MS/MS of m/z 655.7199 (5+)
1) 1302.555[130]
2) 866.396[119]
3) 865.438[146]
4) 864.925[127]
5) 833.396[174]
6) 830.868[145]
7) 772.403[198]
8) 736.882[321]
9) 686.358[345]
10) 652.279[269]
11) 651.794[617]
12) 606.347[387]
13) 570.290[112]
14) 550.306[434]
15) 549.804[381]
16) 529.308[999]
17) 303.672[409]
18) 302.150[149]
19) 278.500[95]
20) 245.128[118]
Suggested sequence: NETHNHPTEIEPFGGAATC[+57.0215]IGGAIRDPLSGR (confidence 90%)
Modifications: carbamidomethylation on C19
Molecular formula: C138H216N44O47S
Error: +1.4 ppm
Share of listed intensity explained: 77%
Cleavages seen: 8 of 30
Protein match: Phosphoribosylformylglycinamidine synthase (IGS65_007835, A0AAX1K1G7)
Organism: Streptococcus mutans
Annotated peaks: 529.308 [y5], 651.794 [b11^2], 550.306 [y11^2+i], 606.347 [y12^2], 549.804 [y11^2], 686.358 [y13^2], 736.882 [y14^2], 772.403 [y15^2], 302.150 [y3-NH3], 830.868 [b15^2], 1302.555 [b11], 866.396 [b16^2], 245.128 [int PF]

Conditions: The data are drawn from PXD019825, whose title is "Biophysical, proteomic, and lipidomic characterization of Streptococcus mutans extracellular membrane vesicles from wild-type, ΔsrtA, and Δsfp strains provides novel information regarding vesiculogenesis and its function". The sample was obtained from Streptococcus mutans serotype C. Experimental condition: material: cytoplasmic membrane; medium: Terleckyj defined medium; genotype: wild type. Cleavage enzyme: trypsin. Data were collected on Q Exactive HF.